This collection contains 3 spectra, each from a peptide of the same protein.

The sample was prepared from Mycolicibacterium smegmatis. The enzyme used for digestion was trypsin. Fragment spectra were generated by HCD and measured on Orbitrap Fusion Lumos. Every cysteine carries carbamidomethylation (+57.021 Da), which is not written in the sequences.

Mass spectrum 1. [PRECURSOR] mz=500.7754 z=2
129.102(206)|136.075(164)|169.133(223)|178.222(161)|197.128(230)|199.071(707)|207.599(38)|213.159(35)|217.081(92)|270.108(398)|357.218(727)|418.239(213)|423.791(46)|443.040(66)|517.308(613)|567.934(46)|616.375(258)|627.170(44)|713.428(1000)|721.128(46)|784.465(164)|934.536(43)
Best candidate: DTAPVVSGVR [almost certain]
Annotation: y7 at 713.428, y7 2+ at 357.218, b2-H2O at 199.071, y5 at 517.308, b3-H2O at 270.108, y6 at 616.375, internal PV at 197.128, internal PV-CO at 169.133, y4 at 418.239, y8 at 784.465, b2 at 217.081

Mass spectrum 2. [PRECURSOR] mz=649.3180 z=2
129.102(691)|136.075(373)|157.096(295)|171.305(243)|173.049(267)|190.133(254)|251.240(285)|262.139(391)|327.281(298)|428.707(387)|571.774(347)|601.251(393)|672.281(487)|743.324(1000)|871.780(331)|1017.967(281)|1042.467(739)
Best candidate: GVVDALAAHCER [almost certain]
Annotation: y6 at 743.324, y9 at 1042.467, a2 at 129.102, y5 at 672.281, y4 at 601.251, y7 2+ at 428.707, b2 at 157.096

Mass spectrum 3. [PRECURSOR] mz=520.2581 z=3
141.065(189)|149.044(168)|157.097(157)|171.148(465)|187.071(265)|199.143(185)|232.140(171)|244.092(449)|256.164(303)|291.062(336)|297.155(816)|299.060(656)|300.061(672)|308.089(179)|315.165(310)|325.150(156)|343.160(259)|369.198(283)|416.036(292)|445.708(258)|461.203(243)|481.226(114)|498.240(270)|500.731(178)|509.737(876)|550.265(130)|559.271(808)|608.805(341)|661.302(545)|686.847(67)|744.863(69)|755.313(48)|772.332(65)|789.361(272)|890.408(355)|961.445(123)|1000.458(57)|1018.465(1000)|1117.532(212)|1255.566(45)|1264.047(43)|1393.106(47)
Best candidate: ADGVVVGATQYEHGR [almost certain]
Annotation: y9 at 1018.465, y9 2+ at 509.737, y10 2+ at 559.271, y5 at 661.302, internal VV-CO at 171.148, b3 at 244.092, y7 at 890.408, y11 2+ at 608.805, a4 at 315.165, internal GVV at 256.164, y3 at 369.198, y6 at 789.361, y4 at 498.240, b2 at 187.071, b4 at 343.160, y7 2+ at 445.708, y10 at 1117.532, internal VV at 199.143, y9-H2O 2+ at 500.731, y2 at 232.140, internal GV at 157.097, b4-H2O at 325.150, y10-H2O 2+ at 550.265, y8 at 961.445, y8 2+ at 481.226, y13 2+ at 686.847, y6-NH3 at 772.332, y9-H2O at 1000.458

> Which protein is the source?
glycine oxidase (thiO, I7F6N2).

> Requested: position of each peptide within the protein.
GVVDALAAHCER (156-167), ADGVVVGATQYEHGR (243-257), DTAPVVSGVR (258-267).

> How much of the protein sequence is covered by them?
The peptides cover 37 of the 342 residues, i.e. 11%.